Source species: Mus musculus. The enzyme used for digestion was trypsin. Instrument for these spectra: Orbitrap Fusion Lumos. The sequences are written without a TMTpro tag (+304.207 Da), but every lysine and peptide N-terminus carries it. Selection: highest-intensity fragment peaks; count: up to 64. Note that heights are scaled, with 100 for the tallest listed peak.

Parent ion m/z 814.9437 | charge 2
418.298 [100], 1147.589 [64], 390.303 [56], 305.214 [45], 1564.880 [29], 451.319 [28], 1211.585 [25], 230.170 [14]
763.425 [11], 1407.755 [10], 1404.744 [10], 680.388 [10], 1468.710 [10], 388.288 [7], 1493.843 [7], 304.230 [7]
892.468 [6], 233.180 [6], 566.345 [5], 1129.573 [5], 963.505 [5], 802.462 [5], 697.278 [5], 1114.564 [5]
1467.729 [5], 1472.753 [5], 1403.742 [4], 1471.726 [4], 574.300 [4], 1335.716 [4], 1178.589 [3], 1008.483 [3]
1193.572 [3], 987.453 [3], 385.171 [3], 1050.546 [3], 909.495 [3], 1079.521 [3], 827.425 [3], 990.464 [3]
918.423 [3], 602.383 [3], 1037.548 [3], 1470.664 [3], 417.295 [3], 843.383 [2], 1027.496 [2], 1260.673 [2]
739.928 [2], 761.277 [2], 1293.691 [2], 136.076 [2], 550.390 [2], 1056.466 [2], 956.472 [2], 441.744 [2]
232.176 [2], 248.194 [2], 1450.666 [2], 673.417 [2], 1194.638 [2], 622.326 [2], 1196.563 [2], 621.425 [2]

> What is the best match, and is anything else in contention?
IPSAEM[+15.9949]NDK, confident, 99%

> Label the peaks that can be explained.
305.214	intact tag
385.171	internal-PSAE
390.303	a1
418.298	b1
451.319	y1
566.345	y2
602.383	b3
673.417	b4
680.388	y3
763.425	y4-CH4SO
802.462	b5
827.425	y4
892.468	y5-CH4SO
956.472	y5
963.505	y6-CH4SO
1027.496	y6
1114.564	b8-CH4SO
1147.589	y8-CH4SO
1193.572	y8-H2O
1211.585	y8

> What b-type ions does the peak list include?
b1, b3, b4 and b5.

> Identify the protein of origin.
Titin (Ttn, A2ASS6), residues 7592 to 7600.

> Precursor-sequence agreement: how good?
The theoretical m/z is 814.9441, which gives an error of -0.5 ppm.

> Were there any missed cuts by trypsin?
Missed cleavages: none.